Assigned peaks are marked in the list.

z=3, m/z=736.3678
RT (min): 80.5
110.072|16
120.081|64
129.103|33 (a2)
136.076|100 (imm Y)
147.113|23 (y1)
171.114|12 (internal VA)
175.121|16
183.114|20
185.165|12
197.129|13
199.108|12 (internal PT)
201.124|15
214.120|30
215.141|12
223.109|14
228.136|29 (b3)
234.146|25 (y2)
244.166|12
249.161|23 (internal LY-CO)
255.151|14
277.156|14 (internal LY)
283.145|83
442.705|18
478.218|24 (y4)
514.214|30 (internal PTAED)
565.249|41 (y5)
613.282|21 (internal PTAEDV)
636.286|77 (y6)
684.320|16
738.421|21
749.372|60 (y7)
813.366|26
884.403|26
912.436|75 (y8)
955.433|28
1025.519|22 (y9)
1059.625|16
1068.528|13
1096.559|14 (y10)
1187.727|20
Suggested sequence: GVAPTAEDVAEAALYLASDESK (very likely)
Mods: none | Formula: C95H151N23O37 | Calculated monoisotopic mass: 2206.0641 Da | Matched intensity: 56% | Bonds covered: 10 of 21 | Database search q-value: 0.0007 | Neutral mass: 2206.082 Da

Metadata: Proteins were proteolysed with trypsin. Fragmentation | HCD.